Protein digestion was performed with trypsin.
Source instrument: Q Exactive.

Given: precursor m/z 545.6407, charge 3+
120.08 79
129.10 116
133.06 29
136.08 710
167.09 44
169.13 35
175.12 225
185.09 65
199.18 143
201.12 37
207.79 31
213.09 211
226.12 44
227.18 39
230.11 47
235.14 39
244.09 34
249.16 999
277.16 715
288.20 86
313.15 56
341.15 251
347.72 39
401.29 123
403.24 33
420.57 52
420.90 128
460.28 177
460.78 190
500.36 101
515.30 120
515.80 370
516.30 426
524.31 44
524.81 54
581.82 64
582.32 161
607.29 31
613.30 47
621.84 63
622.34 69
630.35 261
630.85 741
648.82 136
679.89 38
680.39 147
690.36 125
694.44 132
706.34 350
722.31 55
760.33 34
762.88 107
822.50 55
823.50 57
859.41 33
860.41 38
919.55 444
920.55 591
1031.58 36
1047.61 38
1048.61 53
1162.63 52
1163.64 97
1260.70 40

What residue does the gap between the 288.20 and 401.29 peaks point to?
Between the peaks lies a gap of 113.09, matching leucine or isoleucine (L/I), for which the residue mass is 113.08.

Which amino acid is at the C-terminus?
Arginine [R].

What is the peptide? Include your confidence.
LYVPDQPQH[Carbamidomethyl]VILR
Assignment confidence: 90%
Other possibilities: none in contention

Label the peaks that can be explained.
136.08 is imm. Y | 175.12 is y1 | 185.09 is internal-PD-CO | 199.18 is internal-IL-CO | 213.09 is internal-PD | 226.12 is internal-QP | 227.18 is internal-IL | 244.09 is internal-DQ | 249.16 is a2 | 277.16 is b2 | 288.20 is y2 | 341.15 is internal-PDQ | 347.72 is y5(2+) | 401.29 is y3 | 403.24 is y6-NH3(2+) | 420.57 is y10(3+) | 460.28 is y7(2+) | 460.78 is y7(2+)+i | 500.36 is y4 | 515.80 is y8-NH3(2+) | 516.30 is y8-NH3(2+)+i | 524.31 is y8(2+) | 524.81 is y8(2+)+i | 581.82 is y9(2+) | 630.35 is y10(2+) | 679.89 is y11(2+) | 694.44 is y5 | 822.50 is y6 | 823.50 is y6+i | 919.55 is y7 | 1047.61 is y8 | 1162.63 is y9